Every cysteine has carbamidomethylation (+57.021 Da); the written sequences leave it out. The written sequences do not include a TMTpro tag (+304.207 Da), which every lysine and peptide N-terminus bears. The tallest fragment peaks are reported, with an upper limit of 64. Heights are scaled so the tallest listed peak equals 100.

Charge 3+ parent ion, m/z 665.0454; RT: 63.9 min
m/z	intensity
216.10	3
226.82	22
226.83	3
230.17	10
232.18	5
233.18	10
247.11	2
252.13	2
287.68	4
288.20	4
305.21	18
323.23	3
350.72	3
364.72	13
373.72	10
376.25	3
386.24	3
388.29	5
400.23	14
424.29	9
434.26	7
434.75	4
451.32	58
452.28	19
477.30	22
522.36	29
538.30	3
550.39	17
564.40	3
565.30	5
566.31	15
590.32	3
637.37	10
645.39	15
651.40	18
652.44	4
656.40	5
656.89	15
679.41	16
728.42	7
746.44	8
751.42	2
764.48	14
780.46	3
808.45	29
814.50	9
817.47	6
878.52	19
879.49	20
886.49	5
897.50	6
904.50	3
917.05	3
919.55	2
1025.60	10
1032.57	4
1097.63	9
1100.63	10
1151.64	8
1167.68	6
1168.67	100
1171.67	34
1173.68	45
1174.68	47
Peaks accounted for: y1 +K 451.32 | y2 +V 550.39 | y4 +YT 814.50 | b1 +A 376.25 | b2 +T 477.30 | b4 +PA 645.39 | b5 +T 746.44 | b6 +A 817.47 | b7 +S 904.50 | b8 +Q 1032.57 | b5-H2O 728.42 | b7-H2O 886.49 | tag ion 305.21
Call: ATPATASQFYTVK, confident
Modified residues: only the fixed ones
Chemical formula: C79[13C]14H147N17[15N]4O26
Monoisotopic mass: 1992.1177 Da
Mass error: -1.7 ppm
Explained intensity: 21%
Bonds covered: 10 of 12
Neutral mass: 1992.114 Da
Specificity: one end was not made by the enzyme
Order not fixed by the main ion series: P3-A4, Y10-T11

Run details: The digesting enzyme was trypsin. The peptides were measured on Orbitrap Fusion Lumos.